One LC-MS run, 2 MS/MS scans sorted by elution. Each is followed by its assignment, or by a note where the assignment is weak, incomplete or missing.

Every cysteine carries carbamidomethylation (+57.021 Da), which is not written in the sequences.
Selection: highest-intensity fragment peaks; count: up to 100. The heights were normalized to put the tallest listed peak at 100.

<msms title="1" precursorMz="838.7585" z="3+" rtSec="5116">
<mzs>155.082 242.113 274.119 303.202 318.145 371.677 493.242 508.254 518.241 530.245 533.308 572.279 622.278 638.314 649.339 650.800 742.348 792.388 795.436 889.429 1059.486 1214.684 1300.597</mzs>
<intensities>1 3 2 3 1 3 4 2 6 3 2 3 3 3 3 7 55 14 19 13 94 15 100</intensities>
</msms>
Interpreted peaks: {"572.279": "y5+", "742.348": "y7+", "371.677": "y7++", "889.429": "y8+", "1059.486": "y10+", "530.245": "y10++", "1300.597": "y13+", "650.800": "y13++", "1214.684": "b13+", "155.082": "internal-GP", "242.113": "internal-PGS", "318.145": "internal-P(+15.99)GF", "493.242": "internal-P(+15.99)GPPGA"}
Candidate peptides:
  IVPLP(+15.99)GPPGAEGLPGSP(+15.99)GFP(+15.99)GPQGDR [very low]
  IVPLPGPP(+15.99)GAEGLPGSP(+15.99)GFP(+15.99)GPQGDR [very low]

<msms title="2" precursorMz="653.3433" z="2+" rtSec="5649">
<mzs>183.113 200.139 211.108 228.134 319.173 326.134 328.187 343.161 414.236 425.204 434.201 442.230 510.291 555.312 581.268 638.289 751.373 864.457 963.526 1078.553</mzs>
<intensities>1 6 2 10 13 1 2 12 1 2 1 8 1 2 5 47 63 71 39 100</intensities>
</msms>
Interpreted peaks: {"319.173": "y3+", "434.201": "y4+", "581.268": "y5+", "638.289": "y6+", "751.373": "y7+", "864.457": "y8+", "963.526": "y9+", "1078.553": "y10+", "228.134": "b2+", "343.161": "b3+", "442.230": "b4+", "555.312": "b5+", "211.108": "b2-NH3+", "326.134": "b3-NH3+", "425.204": "b4-NH3+", "200.139": "a2+", "414.236": "a4+", "328.187": "internal-LDV"}
Candidate peptides:
  NLDVILGFDGSR [very high]
Molecular formula: C57H92N16O19 | Taxon: Homo sapiens | Order not shown by the fragments: N1-L2, G10-R12

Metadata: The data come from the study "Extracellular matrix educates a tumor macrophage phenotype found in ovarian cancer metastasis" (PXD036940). Sample source (organism): Homo sapiens. Decellularized tissue sections; ECM enriched, solubilized in 8 M urea, reduced, alkylated, Lys-C and trypsin digested; label-free nanoUPLC-MS/MS (Orbitrap), Mascot search. The proteins underwent trypsin digestion. The mass spectrometer used for acquisition was Q Exactive.